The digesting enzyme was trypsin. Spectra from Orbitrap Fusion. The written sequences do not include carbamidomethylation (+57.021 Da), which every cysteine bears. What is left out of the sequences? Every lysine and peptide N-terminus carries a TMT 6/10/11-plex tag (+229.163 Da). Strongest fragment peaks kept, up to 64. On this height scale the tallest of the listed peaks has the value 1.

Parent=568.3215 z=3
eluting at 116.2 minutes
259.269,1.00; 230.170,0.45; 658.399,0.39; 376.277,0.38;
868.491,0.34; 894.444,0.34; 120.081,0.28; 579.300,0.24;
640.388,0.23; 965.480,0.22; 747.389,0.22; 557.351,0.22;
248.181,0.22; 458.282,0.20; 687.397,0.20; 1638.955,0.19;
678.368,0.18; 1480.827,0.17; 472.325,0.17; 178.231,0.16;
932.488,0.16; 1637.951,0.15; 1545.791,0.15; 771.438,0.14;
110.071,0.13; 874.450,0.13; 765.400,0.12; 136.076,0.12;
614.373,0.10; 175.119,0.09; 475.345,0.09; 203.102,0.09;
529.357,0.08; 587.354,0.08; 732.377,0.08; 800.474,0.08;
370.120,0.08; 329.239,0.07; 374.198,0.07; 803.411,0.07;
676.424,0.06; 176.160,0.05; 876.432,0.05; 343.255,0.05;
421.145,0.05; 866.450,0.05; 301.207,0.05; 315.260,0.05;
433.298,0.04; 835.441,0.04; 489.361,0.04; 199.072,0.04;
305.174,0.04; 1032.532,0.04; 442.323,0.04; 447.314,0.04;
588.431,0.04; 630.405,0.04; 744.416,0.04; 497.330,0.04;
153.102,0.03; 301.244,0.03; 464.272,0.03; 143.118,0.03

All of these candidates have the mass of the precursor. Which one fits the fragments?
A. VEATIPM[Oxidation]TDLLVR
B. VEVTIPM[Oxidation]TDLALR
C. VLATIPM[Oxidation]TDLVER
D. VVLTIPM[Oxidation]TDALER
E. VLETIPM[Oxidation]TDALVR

Selected: B, VEVTIPM[Oxidation]TDLALR.

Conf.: 90%
What each peak is: 175.12 y1, 230.17 intact tag, 301.24 a1, 329.24 b1, 458.28 b2, 472.33 y4, 529.36 a3, 557.35 b3, 587.35 y5, 630.41 a4, 640.39 b4-18, 658.40 b4, 771.44 y7-64, 835.44 y7, 868.49 y8-64, 932.49 y8